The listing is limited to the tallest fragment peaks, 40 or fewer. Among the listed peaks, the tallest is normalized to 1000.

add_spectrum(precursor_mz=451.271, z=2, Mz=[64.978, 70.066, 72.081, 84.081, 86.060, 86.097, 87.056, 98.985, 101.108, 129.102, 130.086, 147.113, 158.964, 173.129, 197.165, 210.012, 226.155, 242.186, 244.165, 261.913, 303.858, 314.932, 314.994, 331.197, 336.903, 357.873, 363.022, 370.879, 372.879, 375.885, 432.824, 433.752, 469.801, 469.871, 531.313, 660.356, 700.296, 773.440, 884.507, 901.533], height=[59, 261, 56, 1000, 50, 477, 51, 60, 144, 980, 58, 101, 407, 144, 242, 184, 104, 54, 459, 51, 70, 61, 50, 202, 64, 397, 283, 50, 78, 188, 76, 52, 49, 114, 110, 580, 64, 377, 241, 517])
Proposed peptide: KIESISPK
Probability: 99%
Formula: C40H72N10O13 | Explained intensity: 63% | Bond coverage: 6 of 7 | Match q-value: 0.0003 | Source protein: Uncharacterized protein (NVIE_005330, A0A060HDC1) | Organism: Nitrososphaera viennensis | Measured neutral mass: 900.527 Da | Stretches of unproven order: S4-I5
What each peak is: 147.113 y1, 244.165 y2, 331.197 y3, 531.313 y5, 660.356 y6, 773.440 y7, 242.186 b2, 129.102 y1-H2O, 130.086 y1-NH3, 226.155 y2-H2O, 101.108 a1, 901.533 p, 70.066 imm P, 84.081 imm K-NH3, 86.097 imm L/I

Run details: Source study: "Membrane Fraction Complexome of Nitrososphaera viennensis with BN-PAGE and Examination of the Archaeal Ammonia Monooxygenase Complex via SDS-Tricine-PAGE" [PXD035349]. Biological source: Nitrososphaera viennensis EN76. The sample: strain: EN76; material: membrane fraction; medium: freshwater medium with ammonium chloride and pyruvate; setting: continuous bioreactor culture; extract: n-dodecyl-beta-D-maltoside solubilised membrane proteins, gel bands. The enzyme used for digestion was trypsin. Tandem mass spectra were obtained on Q Exactive HF. Note that fragments of known charge are reported as if singly charged.